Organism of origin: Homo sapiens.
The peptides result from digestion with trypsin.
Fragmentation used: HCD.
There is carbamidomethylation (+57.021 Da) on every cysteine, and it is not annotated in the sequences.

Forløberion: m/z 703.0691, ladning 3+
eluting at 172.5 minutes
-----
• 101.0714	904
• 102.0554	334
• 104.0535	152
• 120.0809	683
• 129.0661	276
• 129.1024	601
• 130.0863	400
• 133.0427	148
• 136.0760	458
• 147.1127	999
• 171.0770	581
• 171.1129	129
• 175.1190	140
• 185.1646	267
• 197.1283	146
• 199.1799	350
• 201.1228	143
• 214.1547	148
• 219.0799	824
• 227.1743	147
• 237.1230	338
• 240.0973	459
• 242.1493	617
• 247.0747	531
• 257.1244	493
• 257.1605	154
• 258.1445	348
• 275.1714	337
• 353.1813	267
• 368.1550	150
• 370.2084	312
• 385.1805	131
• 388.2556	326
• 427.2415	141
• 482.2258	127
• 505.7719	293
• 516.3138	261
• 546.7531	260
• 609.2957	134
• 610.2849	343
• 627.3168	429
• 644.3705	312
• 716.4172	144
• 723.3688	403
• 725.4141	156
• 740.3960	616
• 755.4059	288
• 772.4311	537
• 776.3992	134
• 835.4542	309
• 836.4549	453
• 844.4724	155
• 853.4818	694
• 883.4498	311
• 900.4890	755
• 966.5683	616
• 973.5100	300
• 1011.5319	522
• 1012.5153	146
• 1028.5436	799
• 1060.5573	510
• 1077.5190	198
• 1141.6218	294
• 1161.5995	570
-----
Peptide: QLQQELLLIQQQQQIQK (99%)
PTMs: none; Molecular formula: C92H159N27O29; Calculated mass: 2106.1797 Da; Explained intensity: 62%; Cleavages seen: 14 of 16; Protein match: Histone deacetylase 9 (HDAC9, Q9UKV0); Protein positions: 45-61; Protein's organism: Homo sapiens; Neutral mass: 2106.185 Da
Assigned peaks: y1+ at 147.1127; y2+ at 275.1714; y3+ at 388.2556; y4+ at 516.3138; y5+ at 644.3705; y6+ at 772.4311; y7+ at 900.4890; y8+ at 1028.5436; y9+ at 1141.6218; b2+ at 242.1493; b3+ at 370.2084; b5+ at 627.3168; b6+ at 740.3960; b7+ at 853.4818; b8+ at 966.5683; y1-H2O+ at 129.1024; y1-NH3+ at 130.0863; y2-H2O+ at 257.1605; y2-NH3+ at 258.1445; y6-NH3+ at 755.4059; y7-NH3+ at 883.4498; y8-NH3+ at 1011.5319; b3-NH3+ at 353.1813; b5-H2O+ at 609.2957; b5-NH3+ at 610.2849; b6-NH3+ at 723.3688; b7-NH3+ at 836.4549; a1+ at 101.0714; a2+ at 214.1547; internal-LL-CO at 199.1799; internal-LL at 227.1743; internal-QQ at 257.1244; internal-QQQ at 385.1805; E immonium at 102.0554